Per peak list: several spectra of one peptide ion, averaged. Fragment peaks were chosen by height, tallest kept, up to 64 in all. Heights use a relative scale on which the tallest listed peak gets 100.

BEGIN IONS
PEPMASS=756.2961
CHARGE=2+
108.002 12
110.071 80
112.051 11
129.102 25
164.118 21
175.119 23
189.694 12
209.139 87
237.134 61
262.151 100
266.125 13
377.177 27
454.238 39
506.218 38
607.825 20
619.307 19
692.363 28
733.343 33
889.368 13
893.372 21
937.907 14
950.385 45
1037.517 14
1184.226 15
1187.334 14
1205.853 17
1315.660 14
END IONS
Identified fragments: 175.119 (y1) | 262.151 (y2) | 377.177 (y3) | 506.218 (y4) | 619.307 (y5) | 733.343 (y6) | 893.372 (y7) | 950.385 (y8) | 237.134 (b2) | 209.139 (a2) | 110.071 (Imm-H)
Top hit: HVSSC[Trioxidation]GC[Carbamidomethyl]NIEDSR
ID confidence: near certain, 99%
Modifications: trioxidation on C5 and carbamidomethylation on C7
Molecular formula: C55H90N20O26S2
Calculated monoisotopic mass: 1510.5777 Da
Explained intensity: 65%
Bond coverage: 9 of 12
Taxon: Escherichia coli
Order taken from the database: H1-V2, S3-C5

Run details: Organism of origin: Escherichia coli. Fragment ions were generated by HCD.